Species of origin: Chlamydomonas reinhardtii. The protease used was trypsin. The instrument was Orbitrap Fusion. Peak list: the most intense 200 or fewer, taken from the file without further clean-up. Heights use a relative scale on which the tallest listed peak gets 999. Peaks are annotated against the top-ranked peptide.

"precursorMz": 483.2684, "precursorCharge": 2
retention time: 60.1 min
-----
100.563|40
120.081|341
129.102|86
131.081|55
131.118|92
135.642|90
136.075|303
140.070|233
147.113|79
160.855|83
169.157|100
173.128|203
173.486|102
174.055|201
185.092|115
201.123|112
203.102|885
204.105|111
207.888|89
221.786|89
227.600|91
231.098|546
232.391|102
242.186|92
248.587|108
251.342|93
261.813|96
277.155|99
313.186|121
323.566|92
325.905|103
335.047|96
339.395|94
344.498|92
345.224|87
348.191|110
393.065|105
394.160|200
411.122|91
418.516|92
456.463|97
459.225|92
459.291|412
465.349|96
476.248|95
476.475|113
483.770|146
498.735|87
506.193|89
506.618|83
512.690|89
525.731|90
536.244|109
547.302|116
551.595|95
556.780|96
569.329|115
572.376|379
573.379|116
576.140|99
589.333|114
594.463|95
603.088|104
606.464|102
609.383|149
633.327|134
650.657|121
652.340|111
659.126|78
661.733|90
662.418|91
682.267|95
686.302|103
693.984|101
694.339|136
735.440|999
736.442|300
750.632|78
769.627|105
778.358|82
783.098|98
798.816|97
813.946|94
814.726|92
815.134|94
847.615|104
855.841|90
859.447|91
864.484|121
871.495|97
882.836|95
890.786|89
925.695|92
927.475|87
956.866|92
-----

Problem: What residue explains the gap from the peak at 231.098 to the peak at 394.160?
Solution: The step is 163.062; tyrosine (Y) has residue mass 163.063 and matches it.

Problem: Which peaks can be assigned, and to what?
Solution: y(1) (147.113), y(4) (459.291), y(5) (572.376), y(6) (735.440), y(7) (864.484), b(2) (231.098), b(3) (394.160), y(1)-H2O (129.102), y(2)-H2O (242.186), a(2) (203.102), internal LAQ (313.186), internal YLA (348.191), internal YLAQ (476.248), immonium Y (136.075), a(2) isotope (204.105), y(5) isotope (573.379), y(6) isotope (736.442)

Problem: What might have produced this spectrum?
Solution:
- TEYLAQLK - almost certain, 99%

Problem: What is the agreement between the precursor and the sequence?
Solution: Using the theoretical m/z of 483.2687, one obtains an error of -0.7 ppm.